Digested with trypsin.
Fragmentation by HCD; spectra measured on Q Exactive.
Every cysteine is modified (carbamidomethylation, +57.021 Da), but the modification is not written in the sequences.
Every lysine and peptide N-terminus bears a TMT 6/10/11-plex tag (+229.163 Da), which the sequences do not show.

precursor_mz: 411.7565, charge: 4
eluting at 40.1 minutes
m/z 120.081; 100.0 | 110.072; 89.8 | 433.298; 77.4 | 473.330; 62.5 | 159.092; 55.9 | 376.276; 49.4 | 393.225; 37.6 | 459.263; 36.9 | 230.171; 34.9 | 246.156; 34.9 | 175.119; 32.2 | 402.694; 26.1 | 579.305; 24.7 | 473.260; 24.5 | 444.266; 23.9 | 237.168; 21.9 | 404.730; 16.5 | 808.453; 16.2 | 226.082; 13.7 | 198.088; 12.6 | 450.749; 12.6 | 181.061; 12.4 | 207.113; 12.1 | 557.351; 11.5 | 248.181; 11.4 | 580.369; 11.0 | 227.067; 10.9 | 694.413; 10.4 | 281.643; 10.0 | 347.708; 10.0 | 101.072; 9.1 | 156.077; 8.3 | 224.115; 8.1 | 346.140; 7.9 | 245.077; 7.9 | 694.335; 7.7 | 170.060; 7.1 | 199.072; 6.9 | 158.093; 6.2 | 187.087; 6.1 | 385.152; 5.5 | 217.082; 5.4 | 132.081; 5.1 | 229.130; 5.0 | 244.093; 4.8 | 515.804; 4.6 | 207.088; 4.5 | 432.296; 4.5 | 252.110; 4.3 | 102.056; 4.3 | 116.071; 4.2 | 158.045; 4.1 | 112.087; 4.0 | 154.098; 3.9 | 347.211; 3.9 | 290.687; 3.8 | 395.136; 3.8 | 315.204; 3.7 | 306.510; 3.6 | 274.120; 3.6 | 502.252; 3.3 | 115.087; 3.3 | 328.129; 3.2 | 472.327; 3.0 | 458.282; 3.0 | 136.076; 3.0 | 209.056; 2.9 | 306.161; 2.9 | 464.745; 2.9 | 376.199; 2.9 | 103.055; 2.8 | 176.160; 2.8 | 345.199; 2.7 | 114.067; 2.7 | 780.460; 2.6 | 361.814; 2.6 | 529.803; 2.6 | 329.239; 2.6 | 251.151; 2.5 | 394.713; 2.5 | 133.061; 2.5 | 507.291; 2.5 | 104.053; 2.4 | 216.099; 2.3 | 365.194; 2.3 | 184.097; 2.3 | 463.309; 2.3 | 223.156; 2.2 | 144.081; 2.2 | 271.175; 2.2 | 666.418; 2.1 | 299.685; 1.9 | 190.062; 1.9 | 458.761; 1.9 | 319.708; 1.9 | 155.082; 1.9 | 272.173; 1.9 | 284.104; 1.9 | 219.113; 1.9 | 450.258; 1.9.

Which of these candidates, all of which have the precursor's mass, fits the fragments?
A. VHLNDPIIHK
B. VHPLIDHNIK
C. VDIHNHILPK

C, sequence VDIHNHILPK. Matched b and y ion counts: 5 for A, 2 for B and 12 for C.

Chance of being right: 99%
Marked peaks: 110.072 -> imm(H); 230.171 -> whole tag; 237.168 -> y2^2; 329.239 -> b1; 347.708 -> b4^2; 365.194 -> internal IHN; 376.276 -> y1; 404.730 -> b5^2; 444.266 -> b2; 464.745 -> b6-NH3^2; 473.260 -> b6^2; 473.330 -> y2; 502.252 -> internal IHNH; 529.803 -> b7^2; 557.351 -> b3; 666.418 -> a4; 694.413 -> b4; 780.460 -> a5; 808.453 -> b5